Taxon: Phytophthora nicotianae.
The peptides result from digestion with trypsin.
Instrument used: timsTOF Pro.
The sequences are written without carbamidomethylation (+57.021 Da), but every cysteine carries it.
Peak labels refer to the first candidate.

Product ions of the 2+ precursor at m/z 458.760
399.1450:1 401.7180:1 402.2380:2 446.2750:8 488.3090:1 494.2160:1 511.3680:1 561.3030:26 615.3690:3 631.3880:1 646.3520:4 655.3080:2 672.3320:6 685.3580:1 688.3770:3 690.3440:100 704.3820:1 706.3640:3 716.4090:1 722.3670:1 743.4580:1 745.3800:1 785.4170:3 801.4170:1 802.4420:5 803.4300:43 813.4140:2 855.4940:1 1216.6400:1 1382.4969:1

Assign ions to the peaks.
  446.2750 y4
  561.3030 y5
  672.3320 y6-H2O
  690.3440 y6
  785.4170 y7-H2O
  803.4300 y7

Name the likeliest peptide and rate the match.
LLEDATVR [very high, 99%]

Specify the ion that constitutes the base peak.
The peak at m/z 690.3440 is y6: the last 6 residues (EDATVR), charge 1+.

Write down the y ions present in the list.
y4, y5, y6 and y7.

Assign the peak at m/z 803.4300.
m/z 803.4300 is labelled y7, which refers to the last 7 residues (LEDATVR), charge 1+.

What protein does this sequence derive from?
RuvB-like helicase (AM587_10013200, W2MWA2), residues 385 to 392; the same sequence is also encoded elsewhere (other genes: 1).